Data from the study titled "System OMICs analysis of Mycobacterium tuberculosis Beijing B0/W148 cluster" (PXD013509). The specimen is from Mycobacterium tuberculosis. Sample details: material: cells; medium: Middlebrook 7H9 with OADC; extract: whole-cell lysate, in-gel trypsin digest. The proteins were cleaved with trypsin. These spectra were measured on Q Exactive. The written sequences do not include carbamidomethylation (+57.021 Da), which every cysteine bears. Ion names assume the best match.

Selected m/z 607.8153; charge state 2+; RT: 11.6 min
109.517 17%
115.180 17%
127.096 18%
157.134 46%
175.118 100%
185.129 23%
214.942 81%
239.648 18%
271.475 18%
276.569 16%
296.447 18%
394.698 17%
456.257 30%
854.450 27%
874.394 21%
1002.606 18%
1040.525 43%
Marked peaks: y1 = 175.12; y8 = 874.39; b2 = 185.13; b4 = 456.26; b8 = 854.45; b10 = 1040.53; a2 = 157.13
Proposed peptide: ALRDQQAAADR
Estimated probability: 0.99
Formula: C48H83N19O18; Neutral mass: 1213.616 Da; Order taken from the database: A1-L2, Q5-A8, A9-D10